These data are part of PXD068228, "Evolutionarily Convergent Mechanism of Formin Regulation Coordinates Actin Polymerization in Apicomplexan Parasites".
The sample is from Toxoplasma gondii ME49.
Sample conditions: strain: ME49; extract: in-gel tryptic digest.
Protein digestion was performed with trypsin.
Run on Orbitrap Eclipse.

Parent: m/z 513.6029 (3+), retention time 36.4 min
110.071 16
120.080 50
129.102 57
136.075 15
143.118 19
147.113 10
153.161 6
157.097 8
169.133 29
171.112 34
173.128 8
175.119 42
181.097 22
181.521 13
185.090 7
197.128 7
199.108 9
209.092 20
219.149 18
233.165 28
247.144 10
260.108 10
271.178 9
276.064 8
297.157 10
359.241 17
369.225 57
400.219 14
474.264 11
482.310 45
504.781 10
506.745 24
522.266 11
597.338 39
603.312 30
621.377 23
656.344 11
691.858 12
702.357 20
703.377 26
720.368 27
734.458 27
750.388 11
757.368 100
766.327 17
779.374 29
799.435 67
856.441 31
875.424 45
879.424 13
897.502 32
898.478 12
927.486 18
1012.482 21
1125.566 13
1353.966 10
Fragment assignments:
ion	m/z
imm. H	110.071
a2	129.102
b2	157.097
y1	175.119
b4-H2O	297.157
y9²⁺	506.745
y12²⁺	656.344
y13²⁺	691.858
y6	703.377
y14²⁺	720.368
y8	875.424
y9	1012.482
y10	1125.566
Likeliest peptide: VGASVLHGDIGQETR (99%)
Share of listed intensity explained: 24%
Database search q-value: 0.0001
Protein: DEAD/DEAH box helicase domain-containing protein (TGME49_222140, S8GJM0)
Protein's organism: Toxoplasma gondii
Likely interfering peptide: EPPVEDLAR, charge 2, m/z 513.27; its peaks: y3 359.241, y4 474.264, y5 603.312, y7 799.435